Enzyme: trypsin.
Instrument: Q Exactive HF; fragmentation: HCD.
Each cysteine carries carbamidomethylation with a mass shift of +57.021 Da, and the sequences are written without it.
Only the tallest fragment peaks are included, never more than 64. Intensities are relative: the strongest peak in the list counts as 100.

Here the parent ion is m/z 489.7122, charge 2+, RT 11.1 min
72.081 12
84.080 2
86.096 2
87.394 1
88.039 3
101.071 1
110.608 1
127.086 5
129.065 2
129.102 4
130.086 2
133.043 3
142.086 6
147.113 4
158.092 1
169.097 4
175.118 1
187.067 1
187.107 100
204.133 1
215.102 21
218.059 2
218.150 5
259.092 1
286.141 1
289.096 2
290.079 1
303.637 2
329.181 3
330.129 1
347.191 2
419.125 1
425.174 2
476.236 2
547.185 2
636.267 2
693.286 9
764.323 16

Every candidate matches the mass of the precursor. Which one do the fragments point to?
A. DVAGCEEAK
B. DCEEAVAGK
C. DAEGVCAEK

It's A: DVAGCEEAK. b and y ions matched: 9 for A, 2 for B and 2 for C.

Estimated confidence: 0.99
Assigned peaks: a2 (187.107); b2 (215.102); y7 (764.323); imm. V (72.081); y6 (693.286); y2 (218.150); y1 (147.113); y1-H2O (129.102); imm. C(cam) (133.043); y3-H2O (329.181); a1 (88.039); internal AGC (289.096); y4 (476.236); y5 (636.267); internal GC (218.059); imm. K-NH3 (84.080); y3 (347.191); y1-NH3 (130.086); internal AG (129.065); internal CEE (419.125); internal CE (290.079); internal EEA (330.129); b3 (286.141); internal EE (259.092); internal AG-CO (101.071)